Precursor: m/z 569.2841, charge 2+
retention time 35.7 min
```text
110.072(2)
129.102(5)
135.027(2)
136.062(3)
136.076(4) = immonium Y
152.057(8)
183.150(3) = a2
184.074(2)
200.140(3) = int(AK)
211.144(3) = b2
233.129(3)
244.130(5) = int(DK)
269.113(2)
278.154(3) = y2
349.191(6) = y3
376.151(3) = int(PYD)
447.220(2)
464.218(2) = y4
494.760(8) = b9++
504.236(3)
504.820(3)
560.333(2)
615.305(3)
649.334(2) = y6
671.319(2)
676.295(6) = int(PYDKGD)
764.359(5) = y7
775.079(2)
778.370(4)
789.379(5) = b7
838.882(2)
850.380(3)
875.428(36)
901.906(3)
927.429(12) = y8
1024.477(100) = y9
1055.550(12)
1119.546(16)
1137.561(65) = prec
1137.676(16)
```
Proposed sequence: IPYDKGDAKM
Est. probability: 0.99
Formula: C50H80N12O16S; Theoretical neutral mass: 1136.5536 Da; Error: +0.0 ppm; Share of listed intensity explained: 63%; Cleavages seen: 8 of 9; Protein match: Inositol 1,4,5-trisphosphate-gated calcium channel ITPR3 (ITPR3, Q14573); Protein's organism: Homo sapiens

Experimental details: The sample originates from Homo sapiens. Experimental condition: material: primary tumor tissue (rectum); clinical group: rectum adenocarcinoma; extract: HLA class I peptides (W6/32 immunoprecipitation). Which protease was used? None; the peptides were measured undigested. The spectra were recorded on Orbitrap Ascend.